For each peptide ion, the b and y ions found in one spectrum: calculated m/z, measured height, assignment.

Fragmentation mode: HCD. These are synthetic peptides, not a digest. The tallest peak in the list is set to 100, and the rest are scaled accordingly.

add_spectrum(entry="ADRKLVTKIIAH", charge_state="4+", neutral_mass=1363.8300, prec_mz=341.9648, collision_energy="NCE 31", mz_array=[156.0768, 170.6026, 187.0713, 227.1139, 227.1446, 291.1921, 292.6794, 340.1979, 341.7159, 342.2136, 342.5537, 343.1725, 391.2502, 392.7374, 393.5959, 431.9382, 453.2820, 456.7849, 471.2674, 513.3269, 581.3770, 584.3515, 682.4246, 683.4199, 784.4676], intensity_array=[100, 1, 3, 49, 3, 4, 7, 37, 7, 9, 2, 5, 5, 2, 2, 7, 15, 11, 14, 4, 5, 8, 4, 11, 4], ann=["y1", "y3 2+", "b2", "y2", "y4 2+", "y5 2+", "b5 2+", "y3", "y6 2+", "b6 2+", "b9 3+", "b3", "y7 2+", "b7 2+", "y10 3+", "y11 3+", "y4", "b8 2+", "b4", "b9 2+", "y5", "b5", "y6", "b6", "b7"])

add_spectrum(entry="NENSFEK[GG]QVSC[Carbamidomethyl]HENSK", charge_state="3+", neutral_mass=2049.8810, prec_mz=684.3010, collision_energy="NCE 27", mz_array=[147.1128, 234.1448, 244.0928, 348.1878, 358.1357, 387.6636, 431.1796, 445.1678, 477.2303, 480.7138, 544.7431, 614.2892, 665.8121, 730.3334, 774.3199, 803.8676, 847.3835, 852.3575, 861.3519, 904.4050, 909.3790, 952.8950, 960.4203, 963.4166, 968.9263, 1088.4789, 1091.4752, 1330.6168], intensity_array=[4, 4, 33, 6, 8, 2, 9, 4, 7, 8, 7, 9, 15, 20, 10, 36, 56, 5, 38, 100, 3, 2, 25, 3, 9, 8, 3, 2], ann=["y1", "y2", "b2", "y3", "b3", "y6 2+", "y7 2+", "b4", "y4", "y8 2+", "y9 2+", "y5", "y10 2+", "y11 2+", "y6", "y12 2+", "y13 2+", "b13 2+", "y7", "y14 2+", "b14 2+", "b15 2+", "y8", "b7", "y15 2+", "y9", "b8", "y10"])

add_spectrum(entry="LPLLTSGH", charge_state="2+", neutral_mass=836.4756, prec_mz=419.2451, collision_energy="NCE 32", mz_array=[156.0768, 211.1441, 213.0982, 300.1302, 324.2282, 362.7030, 401.1779, 514.2620, 627.3461, 724.3988], intensity_array=[67, 78, 38, 40, 12, 90, 77, 100, 74, 21], ann=["y1", "b2", "y2", "y3", "b3", "y7 2+", "y4", "y5", "y6", "y7"])

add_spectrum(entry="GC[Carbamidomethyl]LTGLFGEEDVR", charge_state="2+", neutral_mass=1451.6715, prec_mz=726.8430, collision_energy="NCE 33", mz_array=[175.1190, 218.0594, 274.1874, 331.1435, 389.2143, 432.1911, 489.2126, 518.2569, 602.2966, 647.2995, 704.3210, 851.3893, 964.4734, 1021.4949, 1122.5426, 1235.6266], intensity_array=[18, 92, 100, 17, 9, 13, 6, 12, 4, 6, 58, 71, 16, 57, 49, 13], ann=["y1", "b2", "y2", "b3", "y3", "b4", "b5", "y4", "b6", "y5", "y6", "y7", "y8", "y9", "y10", "y11"])

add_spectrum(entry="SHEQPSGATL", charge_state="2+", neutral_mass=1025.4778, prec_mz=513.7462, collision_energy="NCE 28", mz_array=[132.1019, 225.0982, 233.1496, 304.1867, 333.6457, 354.1408, 361.2082, 362.1565, 397.6750, 448.1989, 482.1994, 545.2930, 579.2521, 666.2842, 723.3057, 794.3428, 895.3904], intensity_array=[35, 22, 74, 2, 1, 13, 1, 5, 28, 29, 48, 15, 2, 15, 28, 100, 41], ann=["y1", "b2", "y2", "y3", "b6 2+", "b3", "y4", "b7 2+", "b8 2+", "b9 2+", "b4", "y6", "b5", "b6", "b7", "b8", "b9"])

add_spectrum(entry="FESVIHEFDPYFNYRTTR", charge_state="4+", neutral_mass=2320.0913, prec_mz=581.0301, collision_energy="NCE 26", mz_array=[277.1183, 357.1845, 364.1503, 406.5403, 421.7058, 479.2487, 552.7535, 560.7803, 582.6059, 609.3067, 620.3005, 653.3234, 666.8202, 682.3340, 713.3617, 725.3482, 740.3544, 804.8757, 873.4052, 929.9472], intensity_array=[22, 1, 2, 4, 2, 2, 2, 1, 15, 42, 12, 4, 4, 100, 2, 29, 10, 13, 9, 3], ann=["b2", "b6 2+", "b3", "y9 3+", "b7 2+", "y7 2+", "b9 2+", "y8 2+", "y13 3+", "y9 2+", "y14 3+", "y15 3+", "y10 2+", "y16 3+", "b6", "y17 3+", "y11 2+", "y12 2+", "y13 2+", "y14 2+"])

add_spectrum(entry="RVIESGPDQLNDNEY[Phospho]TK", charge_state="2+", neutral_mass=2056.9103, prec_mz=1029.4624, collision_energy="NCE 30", mz_array=[147.1128, 248.1605, 256.1768, 369.2609, 491.1902, 498.3035, 585.3355, 620.2327, 642.3569, 734.2756, 784.3710, 849.3026, 854.4366, 905.8858, 956.4097, 963.3455, 982.4952, 1076.4296, 1095.5793, 1204.4882, 1209.6222, 1324.6492, 1416.5679, 1438.6921, 1473.5894, 1560.6213, 1567.7347], intensity_array=[9, 25, 8, 24, 45, 45, 20, 11, 22, 59, 12, 21, 100, 7, 4, 28, 32, 12, 40, 11, 24, 46, 7, 9, 6, 11, 15], ann=["y1", "y2", "b2", "b3", "y3", "b4", "b5", "y4", "b6", "y5", "b14 2+", "y6", "b8", "b15 2+", "b16 2+", "y7", "b9", "y8", "b10", "y9", "b11", "b12", "y11", "b13", "y12", "y13", "b14"])

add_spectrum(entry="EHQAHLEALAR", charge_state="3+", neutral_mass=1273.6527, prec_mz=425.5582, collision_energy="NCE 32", mz_array=[175.1190, 246.1561, 267.1088, 302.1353, 336.7056, 358.6774, 359.2401, 395.1674, 405.2350, 430.2773, 440.7536, 458.7172, 466.2045, 504.7829, 559.3198, 573.3123, 603.2634, 672.4039, 809.4628, 880.4999], intensity_array=[25, 12, 18, 8, 2, 5, 17, 9, 28, 80, 7, 2, 7, 4, 100, 2, 9, 48, 9, 3], ann=["y1", "y2", "b2", "b5 2+", "y6 2+", "b6 2+", "y3", "b3", "y7 2+", "y4", "y8 2+", "b8 2+", "b4", "y9 2+", "y5", "y10 2+", "b5", "y6", "y7", "y8"])

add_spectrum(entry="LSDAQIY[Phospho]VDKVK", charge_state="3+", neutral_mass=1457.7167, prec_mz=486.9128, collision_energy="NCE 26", mz_array=[147.1128, 201.1234, 246.1812, 316.1503, 374.2762, 387.1874, 416.2042, 472.7463, 489.3031, 515.2460, 536.7756, 572.2941, 588.3715, 628.3301, 629.8076, 673.3236, 831.4012, 944.4853, 1072.5438], intensity_array=[5, 10, 2, 2, 4, 1, 4, 4, 5, 6, 6, 18, 7, 2, 40, 100, 24, 15, 1], ann=["y1", "b2", "y2", "b3", "y3", "b4", "y6 2+", "y7 2+", "y4", "b5", "y8 2+", "y9 2+", "y5", "b6", "y10 2+", "y11 2+", "y6", "y7", "y8"])

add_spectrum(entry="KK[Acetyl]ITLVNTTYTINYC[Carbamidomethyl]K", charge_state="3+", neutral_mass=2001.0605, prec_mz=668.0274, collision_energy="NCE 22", mz_array=[147.1128, 307.1435, 363.2496, 399.6944, 412.2918, 420.2711, 470.2068, 470.7949, 481.2260, 521.3188, 531.7499, 582.2737, 584.2497, 602.8505, 626.4236, 639.2952, 653.3743, 697.3338, 725.4920, 798.3815, 839.5349, 848.4694, 937.4901, 940.5826, 961.4448, 1041.6302, 1062.4924, 1163.5402, 1204.6936, 1277.5830], intensity_array=[9, 14, 9, 2, 4, 14, 13, 33, 21, 9, 8, 6, 39, 2, 39, 4, 15, 35, 47, 84, 23, 4, 2, 11, 100, 14, 31, 11, 2, 8], ann=["y1", "y2", "b6 2+", "y6 2+", "b3", "b7 2+", "y3", "b8 2+", "y7 2+", "b9 2+", "y8 2+", "y9 2+", "y4", "b10 2+", "b5", "y10 2+", "b11 2+", "y5", "b6", "y6", "b7", "b14 2+", "y15 2+", "b8", "y7", "b9", "y8", "y9", "b10", "y10"])

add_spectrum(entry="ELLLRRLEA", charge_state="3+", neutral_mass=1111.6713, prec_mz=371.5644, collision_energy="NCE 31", mz_array=[243.1339, 322.6956, 379.2376, 391.2558, 435.7796, 447.7978, 488.2827, 492.3217], intensity_array=[2, 9, 52, 9, 100, 2, 3, 15], ann=["b2", "y5 2+", "y6 2+", "b6 2+", "y7 2+", "b7 2+", "y4", "y8 2+"])

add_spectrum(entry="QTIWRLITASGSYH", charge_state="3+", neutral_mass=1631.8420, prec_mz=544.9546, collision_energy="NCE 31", mz_array=[156.0768, 230.1135, 275.6164, 319.1401, 343.1927, 406.1721, 463.1936, 550.2256, 552.7935, 621.2627, 645.8331, 702.3751, 722.3104, 752.8990, 798.4621], intensity_array=[100, 6, 2, 16, 2, 4, 13, 33, 11, 18, 25, 28, 32, 9, 2], ann=["y1", "b2", "y5 2+", "y2", "b5 2+", "y3", "y4", "y5", "y10 2+", "y6", "y11 2+", "y12 2+", "y7", "y13 2+", "b6"])